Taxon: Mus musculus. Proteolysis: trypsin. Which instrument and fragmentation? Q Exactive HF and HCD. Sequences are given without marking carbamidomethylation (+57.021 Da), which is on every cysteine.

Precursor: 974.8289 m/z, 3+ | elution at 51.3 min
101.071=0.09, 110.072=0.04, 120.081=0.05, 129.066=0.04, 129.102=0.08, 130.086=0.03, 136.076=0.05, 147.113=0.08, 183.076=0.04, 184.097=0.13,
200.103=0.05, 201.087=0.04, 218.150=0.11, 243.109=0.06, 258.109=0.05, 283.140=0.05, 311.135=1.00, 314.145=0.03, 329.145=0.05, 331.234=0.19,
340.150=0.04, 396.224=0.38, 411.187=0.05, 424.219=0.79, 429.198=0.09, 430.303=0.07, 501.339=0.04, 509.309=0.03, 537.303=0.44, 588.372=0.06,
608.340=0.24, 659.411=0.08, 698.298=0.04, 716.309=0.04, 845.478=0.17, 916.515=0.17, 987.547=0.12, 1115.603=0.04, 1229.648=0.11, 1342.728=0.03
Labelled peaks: 147.11 y1; 218.15 y2; 331.23 y3; 430.30 y4; 501.34 y5; 588.37 y6; 659.41 y7; 845.48 y9; 916.52 y10; 987.55 y11; 1115.60 y12; 1229.65 y13; 1342.73 y14; 183.08 b2; 311.14 b3; 424.22 b4; 537.30 b5; 608.34 b6; 129.10 y1-18; 130.09 y1-17; 283.14 a3; 396.22 a4; 509.31 a5; 129.07 internal AG; 200.10 internal AQ; 201.09 internal EA; 243.11 internal NQ; 258.11 internal EQ; 314.15 internal NQA; 329.15 internal AEQ; 411.19 internal AEK[Succinyl]-18; 429.20 internal AEK[Succinyl]; 101.07 imm Q
Peptide call: [Gln->pyro-Glu]-QAQILASEAEK[Succinyl]AEQINQAAGEASAVLAK [99%]
Backbone bonds with an ion: 18 of 27
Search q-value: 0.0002
Source protein: Stomatin-like protein 2, mitochondrial (Stoml2, Q99JB2)
Location: 223-250
Species: Mus musculus
Residues the ladder does not order: Q1-A2, S7-Q14, G20-E21